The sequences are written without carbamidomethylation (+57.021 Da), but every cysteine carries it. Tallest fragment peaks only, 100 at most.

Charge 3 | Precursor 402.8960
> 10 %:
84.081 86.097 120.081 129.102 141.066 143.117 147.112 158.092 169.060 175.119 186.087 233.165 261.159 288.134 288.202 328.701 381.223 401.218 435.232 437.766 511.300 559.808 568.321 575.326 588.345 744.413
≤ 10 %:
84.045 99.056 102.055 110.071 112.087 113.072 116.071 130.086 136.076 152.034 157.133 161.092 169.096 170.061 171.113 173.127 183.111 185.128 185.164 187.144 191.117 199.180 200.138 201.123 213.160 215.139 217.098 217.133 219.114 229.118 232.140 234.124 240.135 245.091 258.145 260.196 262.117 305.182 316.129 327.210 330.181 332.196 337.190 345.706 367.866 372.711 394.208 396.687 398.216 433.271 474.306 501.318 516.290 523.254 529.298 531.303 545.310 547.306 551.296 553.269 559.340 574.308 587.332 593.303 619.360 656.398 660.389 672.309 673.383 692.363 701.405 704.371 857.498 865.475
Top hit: ANFLAVRPYR
P(correct): 99%
Not ruled out: n/a
PTMs: none
Formula: C56H87N17O13
Precursor error: -0.6 ppm
Share of listed intensity explained: 68%
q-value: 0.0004
Organism: Nasonia vitripennis
Observed mass: 1205.666 Da
Peak identities:
* 86.097 = imm(L/I)
* 112.087 = imm(R-NH3)
* 120.081 = imm(F)
* 136.076 = imm(Y)
* 143.117 = internal AV-CO
* 157.133 = internal LA-CO
* 158.092 = a2
* 169.060 = b2-NH3
* 171.113 = internal AV
* 175.119 = y1
* 185.128 = internal LA
* 186.087 = b2
* 233.165 = internal FL-CO
* 234.124 = internal NF-CO
* 261.159 = internal FL
* 262.117 = internal NF
* 316.129 = b3-NH3
* 332.196 = internal FLA
* 337.190 = y5-NH3 2+
* 345.706 = y5 2+
* 372.711 = y6-NH3 2+
* 381.223 = y6 2+
* 435.232 = y3
* 437.766 = y7 2+
* 511.300 = y8 2+
* 516.290 = internal VRPY
* 559.808 = y9-NH3 2+
* 568.321 = y9 2+
* 574.308 = y4-NH3
* 673.383 = y5-NH3
* 744.413 = y6-NH3
* 857.498 = y7-NH3

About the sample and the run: Sample organism: Nasonia vitripennis. Digestion protease: trypsin. Instrument: Q Exactive HF.